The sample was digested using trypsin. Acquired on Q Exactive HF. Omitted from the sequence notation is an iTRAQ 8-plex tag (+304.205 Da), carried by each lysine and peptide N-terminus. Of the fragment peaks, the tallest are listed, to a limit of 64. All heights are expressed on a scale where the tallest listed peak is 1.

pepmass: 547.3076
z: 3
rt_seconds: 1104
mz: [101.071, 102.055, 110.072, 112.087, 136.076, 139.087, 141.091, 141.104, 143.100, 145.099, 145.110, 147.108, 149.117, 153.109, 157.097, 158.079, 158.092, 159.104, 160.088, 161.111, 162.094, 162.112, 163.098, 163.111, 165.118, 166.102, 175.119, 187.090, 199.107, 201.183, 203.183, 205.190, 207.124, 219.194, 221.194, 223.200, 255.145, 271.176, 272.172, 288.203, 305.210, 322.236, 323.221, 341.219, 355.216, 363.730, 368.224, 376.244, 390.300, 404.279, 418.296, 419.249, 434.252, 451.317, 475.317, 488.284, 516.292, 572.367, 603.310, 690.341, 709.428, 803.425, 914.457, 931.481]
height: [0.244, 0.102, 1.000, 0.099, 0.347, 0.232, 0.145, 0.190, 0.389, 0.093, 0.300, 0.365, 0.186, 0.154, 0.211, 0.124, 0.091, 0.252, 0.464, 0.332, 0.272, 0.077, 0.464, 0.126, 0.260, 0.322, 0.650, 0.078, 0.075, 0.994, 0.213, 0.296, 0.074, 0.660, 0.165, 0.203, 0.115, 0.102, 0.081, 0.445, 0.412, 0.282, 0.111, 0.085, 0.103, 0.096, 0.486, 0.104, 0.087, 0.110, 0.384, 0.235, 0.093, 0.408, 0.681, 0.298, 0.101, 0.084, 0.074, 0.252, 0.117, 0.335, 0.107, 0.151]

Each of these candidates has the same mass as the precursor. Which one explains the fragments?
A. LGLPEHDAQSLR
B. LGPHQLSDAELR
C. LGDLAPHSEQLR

(B)
b and y ions matched: 4 for A, 13 for B and 4 for C.

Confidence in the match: 0.99
Peak annotations: y_1 (175.119), y_2 (288.203), y_4 (488.284), y_5 (603.310), y_6 (690.341), y_7 (803.425), y_8 (931.481), b_1 (418.296), b_2 (475.317), b_3 (572.367), b_4 (709.428), b_4^2 (355.216), b_5^2 (419.249), y_1-17 (158.092), y_2-17 (271.176), y_8-17 (914.457), a_1 (390.300), immonium Q (101.071), immonium E (102.055), immonium H (110.072), immonium R-17 (112.087), tag ion (305.210)